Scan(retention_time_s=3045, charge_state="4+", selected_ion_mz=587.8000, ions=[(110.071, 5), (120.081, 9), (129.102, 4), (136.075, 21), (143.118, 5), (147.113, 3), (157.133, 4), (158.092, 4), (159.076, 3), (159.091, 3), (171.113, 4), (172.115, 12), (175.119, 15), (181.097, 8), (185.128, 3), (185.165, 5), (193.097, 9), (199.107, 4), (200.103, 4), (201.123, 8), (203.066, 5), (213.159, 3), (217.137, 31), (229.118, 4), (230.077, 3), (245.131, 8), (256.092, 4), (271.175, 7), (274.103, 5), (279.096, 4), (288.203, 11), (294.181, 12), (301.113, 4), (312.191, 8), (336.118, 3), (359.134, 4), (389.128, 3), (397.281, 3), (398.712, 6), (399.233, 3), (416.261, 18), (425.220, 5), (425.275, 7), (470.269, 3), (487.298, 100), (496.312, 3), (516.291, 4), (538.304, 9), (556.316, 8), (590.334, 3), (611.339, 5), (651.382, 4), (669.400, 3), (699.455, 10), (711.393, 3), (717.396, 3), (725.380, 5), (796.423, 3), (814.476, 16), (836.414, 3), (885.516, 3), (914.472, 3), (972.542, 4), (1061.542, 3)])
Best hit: MLPTIIADN(+0.98)AGYDSADLVAQLR (85%); else MLPTIIADNAGYDSADLVAQLR picked at isotope +1 (15%)
A deamidated peptide is hard to tell from a heavier isotope of the unmodified one.
Formula: C102H166N26O35S | Calculated mass: 2347.1730 Da | Precursor error: -0.9 ppm | Intensity explained: 81% | Bonds covered: 11 of 21 | Protein: T-complex protein 1 subunit beta (CCT2, P78371) | Precursor neutral mass: 2347.171 Da | Stretches of unproven order: M1-L2, P3-I5, A7-D13, L17-V18
Fragment annotation, taking the likeliest candidate:
mz,ion
487.30,y4
217.14,a2
136.08,imm(Y)
416.26,y3
814.48,y7
175.12,y1
294.18,LPT-H2O internal
288.20,y2
699.46,y6
538.30,b5-H2O
312.19,LPT internal
245.13,b2
181.10,PT-H2O internal
556.32,b5
201.12,DL-CO internal
425.28,LPTI internal
271.18,y2-NH3
143.12,VA-CO internal
425.22,b4-H2O
185.17,LV-CO internal
611.34,PTIIAD internal
203.07,DS internal
274.10,DSA internal
256.09,DSA-H2O internal
229.12,DL internal
199.11,PT internal
171.11,VA internal
972.54,y9
651.38,b6-H2O
158.09,y1-NH3
157.13,IA-CO internal
279.10,YD internal
200.10,AQ internal
885.52,y8
185.13,IA internal
470.27,y4-NH3
213.16,LV internal
336.12,GYD internal
496.31,PTIIA internal
399.23,y3-NH3
159.08,SA internal
389.13,DSAD internal
669.40,b6

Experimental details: Material from Homo sapiens was analysed. Protein cleavage by trypsin. Fragmentation used: HCD.